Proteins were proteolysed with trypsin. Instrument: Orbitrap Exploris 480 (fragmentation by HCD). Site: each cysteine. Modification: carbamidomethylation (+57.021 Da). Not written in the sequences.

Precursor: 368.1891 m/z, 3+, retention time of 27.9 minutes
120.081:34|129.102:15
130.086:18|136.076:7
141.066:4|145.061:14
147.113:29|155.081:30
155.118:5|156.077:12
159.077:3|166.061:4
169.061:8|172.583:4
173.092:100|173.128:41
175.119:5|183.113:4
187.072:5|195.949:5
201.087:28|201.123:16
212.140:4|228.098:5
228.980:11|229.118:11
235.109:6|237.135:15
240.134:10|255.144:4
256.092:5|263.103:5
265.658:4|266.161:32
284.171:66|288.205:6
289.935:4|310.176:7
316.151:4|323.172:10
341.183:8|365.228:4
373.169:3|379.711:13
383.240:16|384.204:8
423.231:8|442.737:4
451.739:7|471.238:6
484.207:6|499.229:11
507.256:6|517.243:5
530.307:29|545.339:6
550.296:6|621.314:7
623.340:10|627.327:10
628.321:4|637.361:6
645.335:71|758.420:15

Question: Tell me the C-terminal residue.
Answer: That is lysine (K).

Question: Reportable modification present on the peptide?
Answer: The answer is no.

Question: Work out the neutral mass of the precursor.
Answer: Result 1101.545 Da; calc: (m/z − 1.00728) × 3.

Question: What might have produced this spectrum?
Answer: AEGSLDFVHK
Match confidence: 99%

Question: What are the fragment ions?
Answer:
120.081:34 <immonium F>|129.102:15 <y1-H2O>
130.086:18 <y1-NH3>|136.076:7 <unassigned>
141.066:4 <unassigned>|145.061:14 <int. GS>
147.113:29 <y1>|155.081:30 <unassigned>
155.118:5 <unassigned>|156.077:12 <unassigned>
159.077:3 <int. EG-CO>|166.061:4 <unassigned>
169.061:8 <int. EG-H2O>|172.583:4 <unassigned>
173.092:100 <a2>|173.128:41 <int. SL-CO>
175.119:5 <unassigned>|183.113:4 <int. SL-H2O>
187.072:5 <int. EG>|195.949:5 <unassigned>
201.087:28 <b2>|201.123:16 <int. SL>
212.140:4 <unassigned>|228.098:5 <unassigned>
228.980:11 <unassigned>|229.118:11 <int. LD>
235.109:6 <int. DF-CO>|237.135:15 <int. VH>
240.134:10 <unassigned>|255.144:4 <unassigned>
256.092:5 <unassigned>|263.103:5 <int. DF>
265.658:4 <y4^2+>|266.161:32 <y2-H2O>
284.171:66 <y2>|288.205:6 <unassigned>
289.935:4 <unassigned>|310.176:7 <unassigned>
316.151:4 <int. SLD>|323.172:10 <y5^2+>
341.183:8 <unassigned>|365.228:4 <y3-H2O>
373.169:3 <int. GSLD>|379.711:13 <y6^2+>
383.240:16 <y3>|384.204:8 <int. FVH>
423.231:8 <y7^2+>|442.737:4 <y8-H2O^2+>
451.739:7 <y8^2+>|471.238:6 <unassigned>
484.207:6 <unassigned>|499.229:11 <int. DFVH>
507.256:6 <y9-H2O^2+>|517.243:5 <unassigned>
530.307:29 <y4>|545.339:6 <unassigned>
550.296:6 <unassigned>|621.314:7 <unassigned>
623.340:10 <unassigned>|627.327:10 <y5-H2O>
628.321:4 <unassigned>|637.361:6 <unassigned>
645.335:71 <y5>|758.420:15 <y6>

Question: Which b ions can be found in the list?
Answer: b2.

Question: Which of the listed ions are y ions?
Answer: y1, y2, y3, y4, y5, y6, y7 and y8.